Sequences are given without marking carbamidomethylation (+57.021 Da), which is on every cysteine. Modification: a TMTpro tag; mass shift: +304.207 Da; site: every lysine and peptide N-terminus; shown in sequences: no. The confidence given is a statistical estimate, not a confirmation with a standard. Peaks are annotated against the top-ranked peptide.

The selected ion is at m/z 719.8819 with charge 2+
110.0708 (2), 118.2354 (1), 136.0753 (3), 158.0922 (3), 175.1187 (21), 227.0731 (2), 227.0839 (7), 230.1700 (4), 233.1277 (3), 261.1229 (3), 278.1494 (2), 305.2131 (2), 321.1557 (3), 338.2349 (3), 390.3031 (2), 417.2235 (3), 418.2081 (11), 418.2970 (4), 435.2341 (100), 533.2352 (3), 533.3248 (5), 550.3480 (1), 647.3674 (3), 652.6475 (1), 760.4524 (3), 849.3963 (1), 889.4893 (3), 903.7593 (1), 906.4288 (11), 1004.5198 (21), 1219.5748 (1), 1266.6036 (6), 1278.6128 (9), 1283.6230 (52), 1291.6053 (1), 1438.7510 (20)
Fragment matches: 435.2341: y3+ | 1004.5198: b6+ | 175.1187: y1+ | 1438.7510: precursor+ | 906.4288: y7+ | 418.2081: y3-NH3+ | 533.3248: b2+ | 418.2970: b1+ | 321.1557: y2-NH3+ | 136.0753: imm. Y | 647.3674: b3+ | 417.2235: y3-H2O+ | 760.4524: b4+ | 889.4893: b5+ | 261.1229: int(PY) | 233.1277: int(PY-CO) | 533.2352: y4-NH3+ | 158.0922: y1-NH3+ | 390.3031: a1+ | 305.2131: cleaved tag
Suggested sequence: LDNLEDPYR
ID confidence: 99%
Lower-ranked matches: none
Mods: only the fixed ones
Molecular formula: C57[13C]7H100N14[15N]2O21
Calculated monoisotopic mass: 1437.7424 Da
Matched intensity: 70%
Measured neutral mass: 1437.749 Da
Stretches of unproven order: P7-Y8

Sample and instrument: The digest was prepared with trypsin. Analysis was carried out on Orbitrap Exploris 480. The peak lists were processed by MaxQuant, which moves fragments of known charge to their 1+ m/z.